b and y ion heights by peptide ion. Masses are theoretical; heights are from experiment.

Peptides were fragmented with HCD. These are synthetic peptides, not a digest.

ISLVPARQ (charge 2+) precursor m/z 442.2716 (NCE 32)
	147.08/0.06 <y1>
	201.12/0.18 <b2>
	236.14/0.08 <y4++>
	303.18/0.02 <y2>
	314.21/0.04 <b3>
	374.21/0.02 <y3>
	471.27/1.00 <y4>
	570.34/0.22 <y5>
	683.42/0.31 <y6>
	770.45/0.36 <y7>

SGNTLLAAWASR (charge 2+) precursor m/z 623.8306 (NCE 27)
	145.06/0.03 <b2>
	175.12/0.06 <y1>
	259.10/0.07 <b3>
	262.15/0.09 <y2>
	333.19/0.11 <y3>
	360.15/0.16 <b4>
	473.24/0.15 <b5>
	519.27/0.19 <y4>
	586.32/0.07 <b6>
	590.30/0.29 <y5>
	657.36/0.04 <b7>
	661.34/0.82 <y6>
	728.39/0.04 <b8>
	774.43/1.00 <y7>
	887.51/0.38 <y8>
	988.56/0.13 <y9>

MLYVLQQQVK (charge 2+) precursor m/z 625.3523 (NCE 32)
	147.11/0.11 <y1>
	245.13/0.91 <b2>
	246.18/0.06 <y2>
	372.22/0.04 <y6++>
	374.24/0.12 <y3>
	408.20/0.55 <b3>
	421.76/0.01 <y7++>
	502.30/0.21 <y4>
	503.29/0.06 <y8++>
	507.26/0.09 <b4>
	620.35/0.02 <b5>
	630.36/0.37 <y5>
	743.44/1.00 <y6>
	842.51/0.57 <y7>
	1005.57/0.73 <y8>
	1118.66/0.08 <y9>

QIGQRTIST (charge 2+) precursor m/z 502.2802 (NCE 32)
	120.07/0.18 <y1>
	207.10/0.19 <y2>
	242.15/0.05 <b2>
	299.17/0.03 <b3>
	320.18/0.05 <y3>
	442.75/0.10 <b8++>
	577.33/0.06 <y5>
	684.38/0.04 <b6>
	705.39/0.05 <y6>
	762.41/1.00 <y7>
	797.46/0.05 <b7>
	875.49/0.09 <y8>
	884.49/0.02 <b8>